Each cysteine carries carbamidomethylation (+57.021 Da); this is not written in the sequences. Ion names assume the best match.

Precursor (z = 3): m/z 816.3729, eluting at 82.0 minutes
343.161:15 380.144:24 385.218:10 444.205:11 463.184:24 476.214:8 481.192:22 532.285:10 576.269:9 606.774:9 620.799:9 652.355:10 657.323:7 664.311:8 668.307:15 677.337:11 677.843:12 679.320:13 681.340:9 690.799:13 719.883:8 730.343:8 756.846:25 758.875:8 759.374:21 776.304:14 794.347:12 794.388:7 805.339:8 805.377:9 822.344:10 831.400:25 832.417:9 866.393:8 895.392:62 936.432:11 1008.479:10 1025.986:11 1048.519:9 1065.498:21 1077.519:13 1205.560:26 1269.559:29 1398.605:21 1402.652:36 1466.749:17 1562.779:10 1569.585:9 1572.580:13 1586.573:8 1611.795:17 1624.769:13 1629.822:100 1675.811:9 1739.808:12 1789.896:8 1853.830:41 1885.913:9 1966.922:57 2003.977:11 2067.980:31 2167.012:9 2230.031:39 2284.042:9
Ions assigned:
m/z 385.218: y3 +THK
m/z 532.285: y4 +F
m/z 679.320: y5 +M[+15.9949]
m/z 794.347: y6 +D
m/z 895.392: y7 +T
m/z 1008.479: y8 +I
m/z 1065.498: y9 +G
m/z 606.774: y10^2+ +M[+15.9949]
m/z 1269.559: y11 +G
m/z 1398.605: y12 +E
m/z 1624.769: y14 +IL
m/z 1739.808: y15 +D
m/z 1853.830: y16 +N
m/z 1966.922: y17 +L
m/z 2067.980: y18 +T
m/z 380.144: b3 +TDY
m/z 481.192: b4 +T
m/z 936.432: b8
m/z 831.400: y7-CH4SO
m/z 1205.560: y11-CH4SO
m/z 690.799: y12-H2O^2+
m/z 2003.977: y18-CH4SO
m/z 1025.986: y18-NH3^2+
m/z 463.184: b4-H2O
m/z 576.269: b5-H2O
m/z 805.339: b7-H2O
m/z 343.161: int. LND
m/z 444.205: int. TLND
Top candidate: TDYTLNDILEGM[+15.9949]GITDM[+15.9949]FTHK
P(correct): 99%
Modified residues: oxidation on M12 and oxidation on M17 | Molecular formula: C105H163N25O38S2 | Monoisotopic mass: 2446.1032 Da | Precursor mass error: -2.6 ppm | Source protein: Thyroxine-binding globulin (LOC109063184, A0A8C1XCG6) | Location: 307-327 | Observed mass: 2446.097 Da

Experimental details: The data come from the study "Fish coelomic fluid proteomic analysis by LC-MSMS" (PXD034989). The protease used was trypsin. Run on timsTOF Pro.